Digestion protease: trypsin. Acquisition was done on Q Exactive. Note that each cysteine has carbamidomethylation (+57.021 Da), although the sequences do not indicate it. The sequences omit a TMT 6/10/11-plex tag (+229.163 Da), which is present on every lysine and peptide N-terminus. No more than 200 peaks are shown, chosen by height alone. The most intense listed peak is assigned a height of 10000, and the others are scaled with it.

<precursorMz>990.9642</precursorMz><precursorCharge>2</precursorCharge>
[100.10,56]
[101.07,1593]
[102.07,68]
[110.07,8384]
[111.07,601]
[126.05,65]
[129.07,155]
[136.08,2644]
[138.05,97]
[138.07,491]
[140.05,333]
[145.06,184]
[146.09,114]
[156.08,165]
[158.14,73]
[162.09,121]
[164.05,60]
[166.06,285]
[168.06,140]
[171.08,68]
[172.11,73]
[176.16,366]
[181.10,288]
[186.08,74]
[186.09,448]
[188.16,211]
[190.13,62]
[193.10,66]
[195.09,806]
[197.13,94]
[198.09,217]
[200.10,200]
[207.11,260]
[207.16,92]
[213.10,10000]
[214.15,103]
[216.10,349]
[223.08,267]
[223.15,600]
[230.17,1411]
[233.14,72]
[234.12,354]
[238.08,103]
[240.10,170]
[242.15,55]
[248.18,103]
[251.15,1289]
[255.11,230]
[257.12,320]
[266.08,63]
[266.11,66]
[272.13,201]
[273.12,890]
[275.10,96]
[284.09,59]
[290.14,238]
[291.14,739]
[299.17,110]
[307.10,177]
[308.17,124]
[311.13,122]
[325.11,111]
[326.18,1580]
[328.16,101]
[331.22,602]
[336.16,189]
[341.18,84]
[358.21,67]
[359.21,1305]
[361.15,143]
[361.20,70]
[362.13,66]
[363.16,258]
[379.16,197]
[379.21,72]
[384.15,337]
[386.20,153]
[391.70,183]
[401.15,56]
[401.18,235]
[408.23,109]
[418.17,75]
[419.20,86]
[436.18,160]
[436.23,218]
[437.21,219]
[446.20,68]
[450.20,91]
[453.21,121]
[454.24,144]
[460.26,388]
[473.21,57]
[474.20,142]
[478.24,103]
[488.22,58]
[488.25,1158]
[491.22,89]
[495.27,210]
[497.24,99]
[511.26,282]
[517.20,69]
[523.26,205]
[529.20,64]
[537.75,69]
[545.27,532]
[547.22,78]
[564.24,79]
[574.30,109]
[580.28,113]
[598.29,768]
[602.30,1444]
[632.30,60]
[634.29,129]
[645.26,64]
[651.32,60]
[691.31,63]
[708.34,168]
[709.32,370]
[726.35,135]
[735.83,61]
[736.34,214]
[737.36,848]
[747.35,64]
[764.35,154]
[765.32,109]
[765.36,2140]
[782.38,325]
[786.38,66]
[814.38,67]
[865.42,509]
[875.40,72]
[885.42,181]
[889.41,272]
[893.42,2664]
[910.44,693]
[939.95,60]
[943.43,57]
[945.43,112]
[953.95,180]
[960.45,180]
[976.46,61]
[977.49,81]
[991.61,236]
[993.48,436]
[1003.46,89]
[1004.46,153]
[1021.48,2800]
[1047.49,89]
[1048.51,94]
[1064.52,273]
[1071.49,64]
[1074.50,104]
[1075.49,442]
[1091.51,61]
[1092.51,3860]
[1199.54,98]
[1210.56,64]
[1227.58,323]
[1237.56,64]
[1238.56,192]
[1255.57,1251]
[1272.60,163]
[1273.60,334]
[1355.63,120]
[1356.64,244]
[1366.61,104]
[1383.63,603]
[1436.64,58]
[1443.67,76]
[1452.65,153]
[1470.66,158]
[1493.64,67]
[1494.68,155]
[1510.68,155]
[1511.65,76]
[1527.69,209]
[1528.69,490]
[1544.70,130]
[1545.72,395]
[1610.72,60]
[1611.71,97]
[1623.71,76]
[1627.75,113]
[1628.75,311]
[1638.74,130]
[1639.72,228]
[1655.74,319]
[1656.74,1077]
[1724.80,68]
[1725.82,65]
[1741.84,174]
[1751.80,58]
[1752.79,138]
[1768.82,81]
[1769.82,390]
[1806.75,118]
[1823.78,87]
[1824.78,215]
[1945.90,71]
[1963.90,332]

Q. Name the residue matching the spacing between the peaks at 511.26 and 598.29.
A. Observed 87.03, residue mass 87.03, matched to serine (S).

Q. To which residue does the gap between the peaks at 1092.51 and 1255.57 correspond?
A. The interval measures 163.06 and matches tyrosine (Y), residue mass 163.06.

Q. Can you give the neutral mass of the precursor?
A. A neutral mass of 1979.914 Da follows from (m/z − 1.00728) × 2.

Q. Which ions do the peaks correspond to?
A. 213.10 (y2), 110.07 (H immonium), 1092.51 (b8), 1021.48 (b7), 893.42 (b6), 136.08 (Y immonium), 765.36 (b5), 101.07 (Q immonium), 326.18 (y3), 602.30 (b4), 230.17 (whole tag), 359.21 (b1), 251.15 (LH internal), 1255.57 (b9), 488.25 (b2), 273.12 (QSG internal), 737.36 (a5), 195.09 (y2-H2O), 598.29 (y6), 1383.63 (b10), 331.22 (a1), 111.07 (H immonium iso1), 223.15 (LH-CO internal), 545.27 (b3), 865.42 (a6), 186.09 (GQ internal), 1075.49 (b8-NH3), 993.48 (a7), 460.26 (a2), 709.32 (y7-NH3), 216.10 (QS internal), 1227.58 (a9), 257.12 (QQ internal), 1655.74 (b13), 511.26 (y5), 1064.52 (a8), 889.41 (y8), 363.16 (QAY internal), 401.18 (QSGQ internal), 255.11 (QSG-H2O internal), 437.21 (y4-NH3), 436.23 (y4-H2O), 198.09 (QS-H2O internal), 1527.69 (b12), 200.10 (QA internal), 379.16 (YQS internal), 1238.56 (b9-NH3), 145.06 (SG internal), 960.45 (y9), 708.34 (y7-H2O), 436.18 (YQSG internal), 1470.66 (b11), 1004.46 (b7-NH3), 386.20 (SGQL internal), 1452.65 (b11-H2O), 454.24 (y4), 361.15 (YQS-H2O internal), 726.35 (y7), 308.17 (y3-H2O), 580.28 (y6-H2O), 1627.75 (a13), 299.17 (GQL internal), 574.30 (a4), 1074.50 (b8-H2O), 1366.61 (b10-NH3), 214.15 (QL-CO internal), 328.16 (QQA internal), 1199.54 (y11-NH3), 450.20 (AYQS internal), 1003.46 (b7-H2O), 491.22 (YQQA internal), 1768.82 (b14), 172.11 (QA-CO internal), 875.40 (b6-H2O), 379.21 (QLH internal), 102.07 (Q immonium iso1), 1237.56 (b9-H2O), 1071.49 (y10-NH3), 1751.80 (b14-NH3), 943.43 (y9-NH3), 242.15 (QL internal)

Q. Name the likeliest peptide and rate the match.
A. EEGGYQQAYQSGQLHG [99%]

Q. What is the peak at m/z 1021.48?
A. m/z 1021.48 is b7: the first 7 residues (EEGGYQQ), charge 1+.

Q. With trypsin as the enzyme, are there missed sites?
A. No missed cleavages.

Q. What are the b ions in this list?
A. b1, b2, b3, b4, b5, b6, b7, b8, b9, b10, b11, b12, b13 and b14.

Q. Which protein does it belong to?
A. T-complex protein 1 subunit alpha (NEMVEDRAFT_v1g109595, A7S924), residues 489 to 504.